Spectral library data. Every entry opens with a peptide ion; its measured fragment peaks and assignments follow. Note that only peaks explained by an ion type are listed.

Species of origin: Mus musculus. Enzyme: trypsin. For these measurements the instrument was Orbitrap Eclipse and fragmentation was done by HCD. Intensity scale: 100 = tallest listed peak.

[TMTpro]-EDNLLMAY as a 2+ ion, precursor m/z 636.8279
m/z 1020.537 intensité 2 (b6+);
m/z 889.496 intensité 33 (b5+);
m/z 872.470 intensité 1 (b5-NH3+);
m/z 861.501 intensité 6 (a5+);
m/z 776.412 intensité 100 (b4+);
m/z 758.402 intensité 1 (b4-H2O+);
m/z 748.417 intensité 23 (a4+);
m/z 663.328 intensité 87 (b3+);
m/z 549.285 intensité 13 (b2+);
m/z 434.258 intensité 6 (b1+);
m/z 305.215 intensité 2 (tag ion);
m/z 253.119 intensité 8 (y2+);
m/z 245.132 intensité 1 (internal LM);
m/z 217.137 intensité 2 (internal LM-CO);
m/z 203.085 intensité 4 (internal MA);
m/z 182.081 intensité 14 (y1+);
m/z 175.090 intensité 6 (internal MA-CO);
m/z 136.076 intensité 5 (imm Y)
How sure: 0.99

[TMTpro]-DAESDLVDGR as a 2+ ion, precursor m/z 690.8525
m/z 1149.560 intensité 23 (b8+);
m/z 1016.519 intensité 6 (b7-H2O+);
m/z 961.458 intensité 55 (y9+);
m/z 935.466 intensité 17 (b6+);
m/z 822.380 intensité 42 (b5+);
m/z 761.379 intensité 15 (y7+);
m/z 681.843 intensité 6 (p-H2O++);
m/z 674.348 intensité 9 (y6+);
m/z 620.320 intensité 13 (b3+);
m/z 559.320 intensité 50 (y5+);
m/z 491.280 intensité 8 (b2+);
m/z 446.236 intensité 7 (y4+);
m/z 420.242 intensité 16 (b1+);
m/z 330.141 intensité 9 (y3-NH3+);
m/z 305.215 intensité 5 (tag ion);
m/z 232.141 intensité 100 (y2+);
m/z 215.115 intensité 7 (y2-NH3+);
m/z 175.119 intensité 9 (y1+);
m/z 158.093 intensité 6 (y1-NH3+)
How sure: 0.99

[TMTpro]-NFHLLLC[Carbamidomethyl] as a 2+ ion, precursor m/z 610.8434
m/z 816.469 intensité 8 (b4+);
m/z 788.474 intensité 7 (a4+);
m/z 703.384 intensité 34 (b3+);
m/z 675.390 intensité 12 (a3+);
m/z 566.326 intensité 100 (b2+);
m/z 538.331 intensité 16 (a2+);
m/z 465.280 intensité 16 (b5++);
m/z 419.257 intensité 17 (b1+);
m/z 408.738 intensité 58 (b4++);
m/z 305.214 intensité 5 (tag ion);
m/z 292.133 intensité 16 (y2+);
m/z 227.175 intensité 5 (internal LL);
m/z 199.180 intensité 8 (internal LL-CO);
m/z 179.049 intensité 18 (y1+);
m/z 120.081 intensité 4 (imm F);
m/z 110.071 intensité 51 (imm H)
How sure: 0.95

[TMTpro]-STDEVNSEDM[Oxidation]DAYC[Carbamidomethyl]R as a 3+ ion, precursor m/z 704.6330
m/z 1277.460 intensité 4 (y10+ isotope);
m/z 1276.459 intensité 4 (y10+);
m/z 1259.436 intensité 3 (y10-NH3+);
m/z 1213.459 intensité 10 (y10-CH4SO+ isotope);
m/z 1212.457 intensité 8 (y10-CH4SO+);
m/z 1163.414 intensité 5 (y9+ isotope);
m/z 1162.414 intensité 4 (y9+);
m/z 1144.400 intensité 2 (y9-H2O+);
m/z 1098.414 intensité 11 (y9-CH4SO+);
m/z 1076.384 intensité 3 (y8+ isotope);
m/z 1075.379 intensité 2 (y8+);
m/z 1058.374 intensité 2 (y8-H2O+ isotope);
m/z 1057.370 intensité 2 (y8-H2O+);
m/z 1019.494 intensité 2 (b7-H2O+);
m/z 1011.383 intensité 10 (y8-CH4SO+);
m/z 950.473 intensité 8 (b6+);
m/z 946.339 intensité 9 (y7+);
m/z 882.340 intensité 23 (y7-CH4SO+);
m/z 836.432 intensité 30 (b5+);
m/z 831.311 intensité 5 (y6+);
m/z 808.438 intensité 6 (a5+);
m/z 767.313 intensité 14 (y6-CH4SO+);
m/z 737.363 intensité 100 (b4+);
m/z 709.368 intensité 17 (a4+);
m/z 684.276 intensité 18 (y5+);
m/z 608.321 intensité 48 (b3+);
m/z 569.250 intensité 31 (y4+);
m/z 498.213 intensité 19 (y3+);
m/z 493.294 intensité 8 (b2+);
m/z 481.186 intensité 4 (y3-NH3+);
m/z 475.283 intensité 3 (b2-H2O+);
m/z 392.246 intensité 9 (b1+);
m/z 378.096 intensité 3 (internal DM[Oxidation]D);
m/z 335.149 intensité 14 (y2+);
m/z 318.123 intensité 7 (y2-NH3+);
m/z 305.214 intensité 3 (tag ion);
m/z 263.069 intensité 3 (internal DM[Oxidation]);
m/z 245.077 intensité 5 (internal DE);
m/z 217.082 intensité 4 (internal TD);
m/z 214.119 intensité 3 (internal VN);
m/z 202.082 intensité 5 (internal NS);
m/z 199.071 intensité 3 (internal TD-H2O);
m/z 184.071 intensité 2 (internal NS-H2O);
m/z 175.119 intensité 9 (y1+);
m/z 174.088 intensité 2 (internal NS-CO);
m/z 136.076 intensité 2 (imm Y)
How sure: 0.99